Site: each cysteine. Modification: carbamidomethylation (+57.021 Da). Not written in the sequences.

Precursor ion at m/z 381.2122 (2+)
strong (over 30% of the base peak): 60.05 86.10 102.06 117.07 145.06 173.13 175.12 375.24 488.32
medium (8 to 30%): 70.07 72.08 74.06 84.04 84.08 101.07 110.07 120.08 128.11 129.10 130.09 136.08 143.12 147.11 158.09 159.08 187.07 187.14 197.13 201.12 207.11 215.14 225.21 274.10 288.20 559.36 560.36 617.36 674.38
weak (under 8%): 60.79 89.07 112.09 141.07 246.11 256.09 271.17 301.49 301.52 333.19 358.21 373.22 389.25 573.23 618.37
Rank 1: SGELSLR - 99%
Mods: none; Formula: C31H56N10O12; Calculated mass: 760.4079 Da; Cleavages seen: 6 of 6; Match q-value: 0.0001; Observed mass: 760.410 Da
Fragment matches: a_1 at 60.05, immonium E-H2O at 84.04, immonium L/I at 86.10, immonium E at 102.06, immonium R-NH3 at 112.09, a_2 at 117.07, b_2 at 145.06, y_1-NH3 at 158.09, GE-CO internal at 159.08, LS-CO internal at 173.13, y_1 at 175.12, GE internal at 187.07, LS internal at 201.12, a_3 at 246.11, b_3-H2O at 256.09, y_2-NH3 at 271.17, b_3 at 274.10, y_2 at 288.20, y_3-NH3 at 358.21, y_3 at 375.24, y_4 at 488.32, y_5 at 617.36, y_6 at 674.38

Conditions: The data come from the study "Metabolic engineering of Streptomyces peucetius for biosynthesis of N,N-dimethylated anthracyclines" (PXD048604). Sample organism: Streptomyces peucetius subsp. caesius. Protein cleavage by trypsin. Run on Q Exactive HF, fragmented with HCD.